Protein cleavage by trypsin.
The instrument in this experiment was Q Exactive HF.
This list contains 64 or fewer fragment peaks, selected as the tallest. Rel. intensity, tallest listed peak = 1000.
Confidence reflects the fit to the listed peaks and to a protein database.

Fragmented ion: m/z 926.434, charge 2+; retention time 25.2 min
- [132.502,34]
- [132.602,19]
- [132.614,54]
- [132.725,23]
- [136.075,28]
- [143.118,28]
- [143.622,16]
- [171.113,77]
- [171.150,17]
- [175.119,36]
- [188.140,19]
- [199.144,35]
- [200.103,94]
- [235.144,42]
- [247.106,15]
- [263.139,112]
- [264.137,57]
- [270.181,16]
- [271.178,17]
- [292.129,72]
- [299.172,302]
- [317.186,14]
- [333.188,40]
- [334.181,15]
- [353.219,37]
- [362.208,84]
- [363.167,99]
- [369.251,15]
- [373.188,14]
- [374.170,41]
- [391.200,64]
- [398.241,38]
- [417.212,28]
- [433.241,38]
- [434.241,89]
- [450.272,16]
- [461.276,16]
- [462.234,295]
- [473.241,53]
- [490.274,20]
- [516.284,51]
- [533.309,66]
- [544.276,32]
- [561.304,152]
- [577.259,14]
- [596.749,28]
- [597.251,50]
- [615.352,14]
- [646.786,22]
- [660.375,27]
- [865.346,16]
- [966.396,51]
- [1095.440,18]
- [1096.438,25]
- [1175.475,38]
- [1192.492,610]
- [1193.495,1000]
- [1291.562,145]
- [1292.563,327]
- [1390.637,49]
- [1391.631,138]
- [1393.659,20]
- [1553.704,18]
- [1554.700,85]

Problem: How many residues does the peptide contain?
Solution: Residues: 16.

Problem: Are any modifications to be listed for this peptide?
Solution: Yes. Reportable: carbamidomethylation on C10.

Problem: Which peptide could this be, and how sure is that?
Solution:
1) VAQYVVPETC[Carbamidomethyl]QDESAR [0.99]

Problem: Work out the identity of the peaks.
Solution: 136.08 -> imm. Y, 143.12 -> a2, 171.11 -> b2, 175.12 -> y1, 271.18 -> a3, 299.17 -> b3, 333.19 -> y3, 362.21 -> int YVV, 363.17 -> int AQY, 391.20 -> int QYV, 434.24 -> a4, 462.23 -> b4, 533.31 -> a5, 544.28 -> b5-NH3, 561.30 -> b5, 577.26 -> y5, 596.75 -> y10^2+, 660.38 -> b6, 865.35 -> y7, 966.40 -> y8, 1095.44 -> y9, 1096.44 -> y9 iso1, 1175.48 -> y10-NH3, 1192.49 -> y10, 1291.56 -> y11, 1390.64 -> b12, 1553.70 -> y13

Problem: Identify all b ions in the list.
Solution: b2, b3, b4, b5, b6 and b12.

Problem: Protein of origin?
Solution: Vitellogenin A (VgA, A0A1L5LBJ0, Locusta migratoria), residues 1176 to 1191.